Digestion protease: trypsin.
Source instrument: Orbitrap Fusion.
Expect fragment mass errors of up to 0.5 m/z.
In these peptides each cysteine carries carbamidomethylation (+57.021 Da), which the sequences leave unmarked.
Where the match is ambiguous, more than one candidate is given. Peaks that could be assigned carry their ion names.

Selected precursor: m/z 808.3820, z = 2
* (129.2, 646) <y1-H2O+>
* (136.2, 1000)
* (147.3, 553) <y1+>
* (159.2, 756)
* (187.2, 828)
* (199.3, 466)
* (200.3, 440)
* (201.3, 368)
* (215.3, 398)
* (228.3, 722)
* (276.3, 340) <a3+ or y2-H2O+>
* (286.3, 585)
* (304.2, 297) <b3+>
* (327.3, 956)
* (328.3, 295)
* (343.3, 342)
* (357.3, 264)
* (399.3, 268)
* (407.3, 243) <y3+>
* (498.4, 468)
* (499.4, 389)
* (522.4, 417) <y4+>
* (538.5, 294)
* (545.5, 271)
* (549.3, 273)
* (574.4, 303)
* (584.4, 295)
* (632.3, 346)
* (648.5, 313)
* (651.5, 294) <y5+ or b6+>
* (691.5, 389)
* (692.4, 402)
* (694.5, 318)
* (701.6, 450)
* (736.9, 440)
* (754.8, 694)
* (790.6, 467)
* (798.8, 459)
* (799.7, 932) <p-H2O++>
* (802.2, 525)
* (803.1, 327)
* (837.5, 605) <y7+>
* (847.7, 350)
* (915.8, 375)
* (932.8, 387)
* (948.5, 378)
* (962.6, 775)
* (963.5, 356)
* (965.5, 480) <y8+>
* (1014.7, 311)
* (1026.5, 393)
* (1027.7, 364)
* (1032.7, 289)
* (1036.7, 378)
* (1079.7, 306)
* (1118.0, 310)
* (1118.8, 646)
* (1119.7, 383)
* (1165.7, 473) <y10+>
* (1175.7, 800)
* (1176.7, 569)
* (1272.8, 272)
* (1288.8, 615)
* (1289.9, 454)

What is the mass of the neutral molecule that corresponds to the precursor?
Taking the proton mass 1.00728 off the m/z and then multiplying by 2 gives 1614.749 Da.

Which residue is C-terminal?
Lysine (K).

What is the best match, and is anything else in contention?
DTSFSLQSVEDIM[Oxidation]K 0.99

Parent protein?
Serine/threonine-protein kinase SRK2G (SRK2G, P43292), residues 280 to 293; it is shared, with other genes numbering 2.

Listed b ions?
b3.

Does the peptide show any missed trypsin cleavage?
Missed cleavages: none.